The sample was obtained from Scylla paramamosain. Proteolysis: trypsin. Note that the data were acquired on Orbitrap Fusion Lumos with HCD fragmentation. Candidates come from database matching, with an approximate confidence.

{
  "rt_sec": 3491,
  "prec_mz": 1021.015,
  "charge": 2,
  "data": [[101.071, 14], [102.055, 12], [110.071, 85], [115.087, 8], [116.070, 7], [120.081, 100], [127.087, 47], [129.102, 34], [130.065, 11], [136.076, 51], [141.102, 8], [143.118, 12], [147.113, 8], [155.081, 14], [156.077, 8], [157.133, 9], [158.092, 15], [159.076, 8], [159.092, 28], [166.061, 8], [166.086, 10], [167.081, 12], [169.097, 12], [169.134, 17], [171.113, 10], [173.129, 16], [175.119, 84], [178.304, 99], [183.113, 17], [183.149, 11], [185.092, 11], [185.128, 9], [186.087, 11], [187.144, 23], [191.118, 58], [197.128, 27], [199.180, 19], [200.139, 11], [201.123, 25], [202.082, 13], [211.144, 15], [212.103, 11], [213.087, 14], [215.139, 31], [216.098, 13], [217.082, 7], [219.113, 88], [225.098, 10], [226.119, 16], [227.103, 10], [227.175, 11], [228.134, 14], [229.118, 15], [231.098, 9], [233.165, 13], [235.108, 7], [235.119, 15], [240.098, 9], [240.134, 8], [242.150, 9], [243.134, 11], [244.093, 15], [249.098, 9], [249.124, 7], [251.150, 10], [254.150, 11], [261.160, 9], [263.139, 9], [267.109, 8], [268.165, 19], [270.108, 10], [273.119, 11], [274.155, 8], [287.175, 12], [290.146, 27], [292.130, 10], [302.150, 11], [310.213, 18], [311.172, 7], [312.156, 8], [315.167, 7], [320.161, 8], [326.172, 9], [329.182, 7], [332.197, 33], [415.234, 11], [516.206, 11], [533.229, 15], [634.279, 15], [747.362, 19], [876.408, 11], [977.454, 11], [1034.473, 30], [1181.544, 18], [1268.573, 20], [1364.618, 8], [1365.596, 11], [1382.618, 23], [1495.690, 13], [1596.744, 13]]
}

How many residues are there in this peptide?
A total of 18 residues.

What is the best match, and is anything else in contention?
AFIITLNSFGTELTNEDR
Match probability: 0.99

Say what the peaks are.
102.06: imm. E; 120.08: imm. F; 158.09: y1-NH3; 175.12: y1; 191.12: a2; 219.11: b2; 273.12: y2-NH3; 290.15: y2; 292.13: SFG internal; 311.17: TLN-H2O internal; 315.17: LNS internal; 329.18: TLN internal; 332.20: b3; 516.21: y4-NH3; 533.23: y4; 634.28: y5; 747.36: y6; 876.41: y7; 977.45: y8; 1034.47: y9; 1181.54: y10; 1268.57: y11; 1364.62: y12-H2O; 1365.60: y12-NH3; 1382.62: y12; 1495.69: y13; 1596.74: y14

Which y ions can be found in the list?
y1, y2, y4, y5, y6, y7, y8, y9, y10, y11, y12, y13 and y14.

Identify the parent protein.
Uncharacterized protein (O3P69_002800, A0AAW0UMC1), residues 217 to 234 (not unique: other genes encoding it, 1).

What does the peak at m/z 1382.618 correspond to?
The identity of the m/z 1382.618 peak is y12: the last 12 residues (NSFGTELTNEDR), charge 1+.